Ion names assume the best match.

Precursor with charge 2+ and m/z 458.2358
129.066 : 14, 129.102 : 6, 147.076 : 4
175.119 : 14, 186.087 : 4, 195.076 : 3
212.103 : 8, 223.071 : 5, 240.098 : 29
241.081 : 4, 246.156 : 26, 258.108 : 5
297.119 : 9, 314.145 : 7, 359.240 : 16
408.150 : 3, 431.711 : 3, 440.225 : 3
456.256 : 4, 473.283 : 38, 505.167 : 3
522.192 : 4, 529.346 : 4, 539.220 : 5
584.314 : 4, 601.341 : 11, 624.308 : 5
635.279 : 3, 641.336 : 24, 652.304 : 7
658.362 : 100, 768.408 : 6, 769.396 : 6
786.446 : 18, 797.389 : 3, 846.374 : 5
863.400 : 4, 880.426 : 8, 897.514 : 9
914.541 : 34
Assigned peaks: 175.119: y1+ +R, 246.156: y2+ +A, 359.240: y3+ +L, 473.283: y4+ +N, 601.341: y5+ +Q, 658.362: y6+ +G, 258.108: b2+ +EQ, 456.256: y4-NH3+, 584.314: y5-NH3+, 641.336: y6-NH3+, 769.396: y7-NH3+, 240.098: b2-H2O+, 241.081: b2-NH3+, 297.119: b3-H2O+, 539.220: b5-H2O+, 652.304: b6-H2O+, 186.087: int(QG), 314.145: int(QGQ)
ID: EQGQNLAR
Reliability: high, 99%
Modified residues: none | Chemical formula: C36H62N14O14 | Precursor mass error: +0.1 ppm | Intensity explained: 67% | Bond coverage: 6 of 7 | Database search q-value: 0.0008 | Neutral mass: 914.457 Da

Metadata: Sample species: Mus musculus. Peptides were produced with trypsin as the protease. Instrument = Orbitrap Fusion Lumos. Note that fragments of known charge are reported as if singly charged.